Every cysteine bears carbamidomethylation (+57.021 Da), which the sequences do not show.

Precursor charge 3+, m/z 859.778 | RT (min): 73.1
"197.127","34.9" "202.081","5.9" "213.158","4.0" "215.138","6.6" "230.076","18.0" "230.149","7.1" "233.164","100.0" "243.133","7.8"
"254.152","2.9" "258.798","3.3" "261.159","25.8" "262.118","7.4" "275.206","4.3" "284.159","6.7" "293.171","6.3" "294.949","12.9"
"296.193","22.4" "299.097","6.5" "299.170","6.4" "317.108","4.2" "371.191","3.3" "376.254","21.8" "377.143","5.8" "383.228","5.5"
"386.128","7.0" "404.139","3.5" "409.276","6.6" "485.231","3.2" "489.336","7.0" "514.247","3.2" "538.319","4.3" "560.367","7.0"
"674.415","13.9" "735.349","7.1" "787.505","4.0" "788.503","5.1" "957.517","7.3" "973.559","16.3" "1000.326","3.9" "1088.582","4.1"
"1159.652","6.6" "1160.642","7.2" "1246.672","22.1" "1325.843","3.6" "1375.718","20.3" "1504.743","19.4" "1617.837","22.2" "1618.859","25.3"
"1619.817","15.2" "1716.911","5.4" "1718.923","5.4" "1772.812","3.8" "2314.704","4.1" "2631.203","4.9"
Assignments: 275.21 (y2), 376.25 (y3), 489.34 (y4), 560.37 (y5), 674.42 (y6), 787.51 (y7), 973.56 (y9), 1159.65 (y10), 1246.67 (y11), 1375.72 (y12), 1504.74 (y13), 1617.84 (y14), 1716.91 (y15), 261.16 (b2), 1772.81 (b16-NH3), 233.16 (a2), 197.13 (PV internal), 202.08 (ND-CO internal), 213.16 (VL internal), 215.14 (IT internal), 230.08 (ND internal), 230.15 (TK internal), 243.13 (LE internal), 262.12 (FN internal), 284.16 (SPV internal), 296.19 (PVV internal), 299.10 (NDS-H2O internal), 299.17 (ALN internal), 317.11 (NDS internal), 371.19 (SSPV internal), 377.14 (FND internal), 383.23 (SPVV internal), 404.14 (NDSS internal), 409.28 (PVVL internal), 538.32 (PVVLE internal), 788.50 (y7 iso1)
Candidate peptides:
  LFNDSSPVVLEESWDALNAITKK selected as M+1 - good
Mods: none
Matched intensity: 79%
Source protein: Stalled ribosome sensor GCN1 (GCN1, Q92616)
Position in protein: 2200-2222
Neutral mass: 2576.312 Da (M+1 peak)
Order taken from the database: L1-F2, N3-V8, D15-A16

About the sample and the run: The sample derives from Homo sapiens. Conditions of this sample: strain: HEK293; material: NOX4 co-immunoprecipitate from cell lysate; treatment: bait: anti-NOX4 antibody; mixed: NOX4 overexpressing versus control HEK293 cells; fraction: gel slice 08. The proteins underwent trypsin digestion. Fragmented by HCD.